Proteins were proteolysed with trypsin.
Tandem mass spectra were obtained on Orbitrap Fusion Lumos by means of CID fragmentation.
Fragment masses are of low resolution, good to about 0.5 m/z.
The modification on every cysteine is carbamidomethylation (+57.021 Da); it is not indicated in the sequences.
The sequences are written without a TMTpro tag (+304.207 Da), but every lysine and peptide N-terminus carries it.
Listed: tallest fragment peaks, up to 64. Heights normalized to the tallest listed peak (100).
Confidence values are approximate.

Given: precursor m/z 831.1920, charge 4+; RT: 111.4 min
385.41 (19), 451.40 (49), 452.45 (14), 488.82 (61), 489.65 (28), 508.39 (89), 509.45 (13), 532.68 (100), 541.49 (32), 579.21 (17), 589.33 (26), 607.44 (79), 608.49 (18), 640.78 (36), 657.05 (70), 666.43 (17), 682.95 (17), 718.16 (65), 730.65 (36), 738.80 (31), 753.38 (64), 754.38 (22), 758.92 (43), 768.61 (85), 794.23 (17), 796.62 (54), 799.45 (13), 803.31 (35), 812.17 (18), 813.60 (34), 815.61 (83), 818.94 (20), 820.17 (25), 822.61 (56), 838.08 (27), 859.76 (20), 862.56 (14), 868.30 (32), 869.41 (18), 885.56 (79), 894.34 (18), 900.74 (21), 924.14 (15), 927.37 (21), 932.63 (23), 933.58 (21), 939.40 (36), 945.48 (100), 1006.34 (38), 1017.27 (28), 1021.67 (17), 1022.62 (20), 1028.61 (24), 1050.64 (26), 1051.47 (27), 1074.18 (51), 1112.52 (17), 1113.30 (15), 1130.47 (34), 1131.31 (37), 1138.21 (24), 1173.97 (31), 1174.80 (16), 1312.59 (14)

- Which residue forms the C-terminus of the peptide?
  Lysine [K].

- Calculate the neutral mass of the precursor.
  3320.739 Da, found by subtracting 1.00728 from the m/z and multiplying the difference by 4.

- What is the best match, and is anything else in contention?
  FTLSPEDQGPLDIEWLISPADNQK
Confidence: firm
Next best: -

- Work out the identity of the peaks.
  y1+ at 451.40; y2+ at 579.21; y6++ at 488.82; y16++ at 1050.64; b3+ at 666.43; b4+ at 753.38; b14++ at 924.14; b15++ at 1017.27; b17++ at 1130.47; b18++ at 1173.97; y5-NH3+ at 862.56; b12++ or y11++ at 803.31; y12++ or b13++ at 859.76; y1+ iso1 at 452.45; b4+ iso1 at 754.38

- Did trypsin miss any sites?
  The peptide contains none.

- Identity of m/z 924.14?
  m/z 924.14 is labelled b14++, which refers to the first 14 residues (FTLSPEDQGPLDIE), charge 2+.